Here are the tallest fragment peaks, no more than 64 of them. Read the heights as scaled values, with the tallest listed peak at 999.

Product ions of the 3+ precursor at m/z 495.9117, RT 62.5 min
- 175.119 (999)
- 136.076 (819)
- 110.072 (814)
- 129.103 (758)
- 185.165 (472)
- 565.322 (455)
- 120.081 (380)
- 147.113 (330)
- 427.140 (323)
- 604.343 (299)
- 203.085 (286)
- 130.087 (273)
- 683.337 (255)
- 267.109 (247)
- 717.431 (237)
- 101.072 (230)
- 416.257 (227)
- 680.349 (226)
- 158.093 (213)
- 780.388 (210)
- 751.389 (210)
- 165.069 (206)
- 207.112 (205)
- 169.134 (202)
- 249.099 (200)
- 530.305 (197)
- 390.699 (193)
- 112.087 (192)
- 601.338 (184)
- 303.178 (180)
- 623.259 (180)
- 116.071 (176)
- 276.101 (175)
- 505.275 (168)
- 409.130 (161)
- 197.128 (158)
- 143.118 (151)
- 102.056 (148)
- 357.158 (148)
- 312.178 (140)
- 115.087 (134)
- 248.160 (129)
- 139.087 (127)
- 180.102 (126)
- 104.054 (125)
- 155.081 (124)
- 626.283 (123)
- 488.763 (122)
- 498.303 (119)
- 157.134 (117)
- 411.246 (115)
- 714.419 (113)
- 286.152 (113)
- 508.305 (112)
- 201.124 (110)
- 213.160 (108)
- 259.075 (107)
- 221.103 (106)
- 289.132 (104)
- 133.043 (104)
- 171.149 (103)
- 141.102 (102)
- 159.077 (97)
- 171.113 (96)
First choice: IM(ox)AHVSDDANLQR
Reliability: 0.90
Error: +6.1 ppm; Order not fixed by the main ion series: I1-D8
Fragment annotation:
ion	m/z
imm. Q	101.072
imm. M	104.054
imm. H	110.072
imm. R-NH3	112.087
y1-NH3	158.093
y1	175.119
b2-CH4SO	197.128
y2-NH3	286.152
y2	303.178
y3	416.257
y4	530.305
y5	601.338

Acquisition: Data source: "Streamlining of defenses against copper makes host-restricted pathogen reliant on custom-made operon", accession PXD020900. Sample source (organism): Bordetella bronchiseptica. The digestion used trypsin. The mass spectrometer used for acquisition was Q Exactive.